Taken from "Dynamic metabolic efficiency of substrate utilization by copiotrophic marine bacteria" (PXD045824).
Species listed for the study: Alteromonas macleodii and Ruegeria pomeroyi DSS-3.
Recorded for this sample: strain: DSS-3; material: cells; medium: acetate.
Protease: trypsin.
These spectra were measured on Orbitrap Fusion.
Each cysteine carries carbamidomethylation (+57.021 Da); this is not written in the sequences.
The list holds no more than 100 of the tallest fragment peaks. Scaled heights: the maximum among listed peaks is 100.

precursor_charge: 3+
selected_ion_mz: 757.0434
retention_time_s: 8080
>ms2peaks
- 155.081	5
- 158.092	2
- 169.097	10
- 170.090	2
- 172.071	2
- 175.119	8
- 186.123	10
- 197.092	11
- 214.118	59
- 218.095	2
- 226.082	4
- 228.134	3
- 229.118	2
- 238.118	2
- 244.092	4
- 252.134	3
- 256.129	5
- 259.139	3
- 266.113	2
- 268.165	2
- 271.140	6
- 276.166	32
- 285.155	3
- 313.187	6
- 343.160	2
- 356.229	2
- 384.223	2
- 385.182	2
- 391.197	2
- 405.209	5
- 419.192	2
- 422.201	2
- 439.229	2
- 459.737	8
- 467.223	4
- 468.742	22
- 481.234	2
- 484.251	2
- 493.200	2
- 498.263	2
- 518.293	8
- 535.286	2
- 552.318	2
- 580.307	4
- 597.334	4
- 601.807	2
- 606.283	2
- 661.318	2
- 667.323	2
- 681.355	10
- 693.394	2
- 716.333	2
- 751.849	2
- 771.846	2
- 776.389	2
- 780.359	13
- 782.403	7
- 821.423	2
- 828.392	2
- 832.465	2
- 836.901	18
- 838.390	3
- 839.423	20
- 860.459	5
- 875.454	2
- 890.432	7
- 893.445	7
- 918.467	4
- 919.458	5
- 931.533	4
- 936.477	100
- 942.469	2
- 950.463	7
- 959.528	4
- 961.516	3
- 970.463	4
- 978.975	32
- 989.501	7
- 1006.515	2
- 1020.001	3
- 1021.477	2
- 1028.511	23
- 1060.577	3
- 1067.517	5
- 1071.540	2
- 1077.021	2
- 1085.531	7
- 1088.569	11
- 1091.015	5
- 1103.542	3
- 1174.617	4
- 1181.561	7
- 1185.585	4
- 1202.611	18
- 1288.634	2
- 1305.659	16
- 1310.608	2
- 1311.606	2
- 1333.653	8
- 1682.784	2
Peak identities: no assignments
Interpretation: none found